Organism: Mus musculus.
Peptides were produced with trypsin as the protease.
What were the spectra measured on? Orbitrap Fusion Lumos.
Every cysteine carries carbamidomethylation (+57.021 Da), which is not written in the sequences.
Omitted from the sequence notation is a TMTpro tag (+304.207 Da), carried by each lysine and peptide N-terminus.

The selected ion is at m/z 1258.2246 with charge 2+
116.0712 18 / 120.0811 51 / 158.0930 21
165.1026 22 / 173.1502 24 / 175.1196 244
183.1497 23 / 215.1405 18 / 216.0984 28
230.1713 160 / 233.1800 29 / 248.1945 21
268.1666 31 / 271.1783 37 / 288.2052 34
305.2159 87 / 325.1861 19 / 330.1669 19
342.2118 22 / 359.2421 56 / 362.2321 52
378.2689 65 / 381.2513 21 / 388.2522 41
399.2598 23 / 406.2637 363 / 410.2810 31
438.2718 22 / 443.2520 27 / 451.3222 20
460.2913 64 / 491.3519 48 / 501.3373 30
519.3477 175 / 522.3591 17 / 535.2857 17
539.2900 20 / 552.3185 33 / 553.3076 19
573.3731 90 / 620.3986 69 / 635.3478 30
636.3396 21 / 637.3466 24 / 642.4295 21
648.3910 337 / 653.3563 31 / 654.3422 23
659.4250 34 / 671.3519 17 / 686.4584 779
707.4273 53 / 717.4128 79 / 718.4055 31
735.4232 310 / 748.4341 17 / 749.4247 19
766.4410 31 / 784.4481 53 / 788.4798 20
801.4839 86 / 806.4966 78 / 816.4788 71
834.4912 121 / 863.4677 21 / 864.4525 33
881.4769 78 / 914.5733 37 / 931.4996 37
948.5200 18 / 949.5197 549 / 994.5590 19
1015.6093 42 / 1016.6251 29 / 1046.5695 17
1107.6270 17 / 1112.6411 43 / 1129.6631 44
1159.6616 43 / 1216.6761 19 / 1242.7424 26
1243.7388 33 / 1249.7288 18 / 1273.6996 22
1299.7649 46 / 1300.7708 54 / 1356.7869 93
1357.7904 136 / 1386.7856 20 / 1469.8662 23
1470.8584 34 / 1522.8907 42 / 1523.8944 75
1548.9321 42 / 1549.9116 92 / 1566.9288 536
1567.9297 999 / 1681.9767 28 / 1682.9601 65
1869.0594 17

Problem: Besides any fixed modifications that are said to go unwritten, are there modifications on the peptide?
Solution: No modification to report.

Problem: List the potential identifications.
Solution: TLESVDPLGGLNTIDILTAIR
ID confidence: 99%

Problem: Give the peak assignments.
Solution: y1-NH3 at 158.09, y1 at 175.12, int TI at 215.14, int NT at 216.10, int PLG at 268.17, y2-NH3 at 271.18, y2 at 288.21, whole tag at 305.22, int PLGG at 325.19, int LES at 330.17, y3-NH3 at 342.21, y3 at 359.24, a1 at 378.27, int ILTA at 399.26, b1 at 406.26, int PLGGL at 438.27, int TIDI at 443.25, y4 at 460.29, a2 at 491.35, b2-H2O at 501.34, b2 at 519.35, int PLGGLN at 552.32, y5 at 573.37, a3 at 620.40, b3 at 648.39, y6 at 686.46, a4 at 707.43, b4-H2O at 717.41, b4 at 735.42, y7 at 801.48, a5 at 806.50, b5-H2O at 816.48, b5 at 834.49, y8 at 914.57, b6-H2O at 931.50, b6 at 949.52, y9 at 1015.61, b7 at 1046.57, y10-NH3 at 1112.64, y10 at 1129.66, b8 at 1159.66, b9 at 1216.68, y11 at 1242.74, y11 M+1 at 1243.74, b10 at 1273.70, y12 at 1299.76, y12 M+1 at 1300.77, y13 at 1356.79, y13 M+1 at 1357.79, b11 at 1386.79, y14 at 1469.87, y14 M+1 at 1470.86, y15-H2O at 1548.93, y15-NH3 at 1549.91, y15 at 1566.93, y15 M+1 at 1567.93

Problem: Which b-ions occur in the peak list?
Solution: b1, b2, b3, b4, b5, b6, b7, b8, b9, b10 and b11.

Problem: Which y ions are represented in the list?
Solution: y1, y2, y3, y4, y5, y6, y7, y8, y9, y10, y11, y12, y13, y14 and y15.

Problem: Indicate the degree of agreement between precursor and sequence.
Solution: The calculated m/z is 1258.2188, so the error is +4.6 ppm.

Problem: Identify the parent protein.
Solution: Dynamin-1-like protein (Dnm1l, Q8K1M6), residues 377 to 397.